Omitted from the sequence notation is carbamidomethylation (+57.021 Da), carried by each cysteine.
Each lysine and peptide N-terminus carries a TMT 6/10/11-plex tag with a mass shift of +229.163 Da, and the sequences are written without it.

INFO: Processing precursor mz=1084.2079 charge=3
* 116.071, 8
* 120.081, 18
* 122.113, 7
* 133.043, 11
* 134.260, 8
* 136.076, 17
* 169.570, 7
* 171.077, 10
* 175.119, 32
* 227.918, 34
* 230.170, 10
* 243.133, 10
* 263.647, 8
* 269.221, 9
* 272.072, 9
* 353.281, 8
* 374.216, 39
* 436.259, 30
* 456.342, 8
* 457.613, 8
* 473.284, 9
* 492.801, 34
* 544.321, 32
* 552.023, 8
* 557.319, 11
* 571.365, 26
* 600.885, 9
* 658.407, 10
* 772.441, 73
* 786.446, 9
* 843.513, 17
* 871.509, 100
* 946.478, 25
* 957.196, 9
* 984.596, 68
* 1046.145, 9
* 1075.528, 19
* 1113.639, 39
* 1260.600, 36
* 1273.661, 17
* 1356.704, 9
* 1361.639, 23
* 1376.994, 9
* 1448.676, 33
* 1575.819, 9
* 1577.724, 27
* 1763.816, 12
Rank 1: LLDSNVIECTLSVESTGQECLEAVAQR
How sure: high
PTMs: only the fixed ones
Calculated mass: 3249.6060 Da
Error: -1.3 ppm
Intensity explained: 71%
Bonds covered: 20 of 26
Organism: Homo sapiens
Residues the ladder does not order: L1-L2, T10-L11, S12-V13, G17-Q18, L21-E22, A25-Q26
Assigned peaks:
175.119 → y1
374.216 → y3
473.284 → y4
544.321 → y5
786.446 → y7
946.478 → y8
1075.528 → y9
1260.600 → y11
1361.639 → y12
1448.676 → y13
1577.724 → y14
1763.816 → y16
456.342 → b2
571.365 → b3
658.407 → b4
772.441 → b5
871.509 → b6
984.596 → b7
1113.639 → b8
1273.661 → b9
1356.704 → b10-H2O
843.513 → a6
243.133 → internal-IE
133.043 → imm(C(cam))
230.170 → whole tag

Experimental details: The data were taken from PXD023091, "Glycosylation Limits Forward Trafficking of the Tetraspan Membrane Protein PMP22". Material from Homo sapiens was analysed. Experimental condition: strain: HEK293; material: cell lysate; treatment: anti-myc co-immunoprecipitation (PMP22 bait); extract: anti-myc immunoprecipitate; method: TMT 6-plex, MudPIT LC-MS/MS. The protein sample was treated with trypsin for digestion. Fragmentation technique: HCD.